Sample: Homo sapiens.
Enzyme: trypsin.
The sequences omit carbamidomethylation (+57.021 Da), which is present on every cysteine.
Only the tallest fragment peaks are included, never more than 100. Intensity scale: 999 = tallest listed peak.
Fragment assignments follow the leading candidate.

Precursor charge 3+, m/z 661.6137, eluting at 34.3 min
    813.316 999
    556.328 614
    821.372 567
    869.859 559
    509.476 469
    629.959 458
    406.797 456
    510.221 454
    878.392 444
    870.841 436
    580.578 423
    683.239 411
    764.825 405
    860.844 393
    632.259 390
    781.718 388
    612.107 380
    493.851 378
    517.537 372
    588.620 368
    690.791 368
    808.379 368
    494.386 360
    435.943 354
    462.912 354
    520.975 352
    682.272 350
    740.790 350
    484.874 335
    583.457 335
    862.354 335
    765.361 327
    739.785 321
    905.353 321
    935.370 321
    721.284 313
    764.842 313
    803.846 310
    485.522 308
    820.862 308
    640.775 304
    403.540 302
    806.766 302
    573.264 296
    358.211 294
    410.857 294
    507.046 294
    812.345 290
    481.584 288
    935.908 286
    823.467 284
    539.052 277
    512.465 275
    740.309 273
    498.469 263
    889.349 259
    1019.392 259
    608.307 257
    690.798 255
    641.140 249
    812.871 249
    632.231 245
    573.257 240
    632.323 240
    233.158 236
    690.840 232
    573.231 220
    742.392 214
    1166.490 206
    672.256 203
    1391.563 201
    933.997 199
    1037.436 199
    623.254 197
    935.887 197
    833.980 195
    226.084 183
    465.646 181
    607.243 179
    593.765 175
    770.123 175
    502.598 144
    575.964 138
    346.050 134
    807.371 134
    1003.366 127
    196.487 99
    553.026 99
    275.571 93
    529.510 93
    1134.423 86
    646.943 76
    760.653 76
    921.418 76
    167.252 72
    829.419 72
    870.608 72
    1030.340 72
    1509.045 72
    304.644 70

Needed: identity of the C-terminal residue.
That is lysine (K).

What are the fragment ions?
* 905.353 = y8
* 1019.392 = y9 +N
* 1134.423 = y10 +D
* 632.231 = y11++ +E
* 739.785 = y13++ +TN
* 813.316 = y14++ +F
* 869.859 = y15++ +L
* 935.370 = y16++ +M
* 358.211 = b3 +IML
* 573.264 = y6-H3PO4
* 807.371 = y8-H3PO4
* 921.418 = y9-H3PO4
* 690.791 = y13-H3PO4++
* 820.862 = y15-H3PO4++
* 860.844 = y15-H2O++

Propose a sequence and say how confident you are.
  IMLFTNEDNPHGNDS[Phospho]AK: 99%

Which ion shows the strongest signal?
The peak at m/z 813.316 comes from y14++, that is, the last 14 residues (FTNEDNPHGNDSAK), charge 2+.

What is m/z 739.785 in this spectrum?
The m/z 739.785 peak is y13++, meaning the last 13 residues (TNEDNPHGNDSAK), charge 2+.

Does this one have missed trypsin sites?
Missed cleavages: none.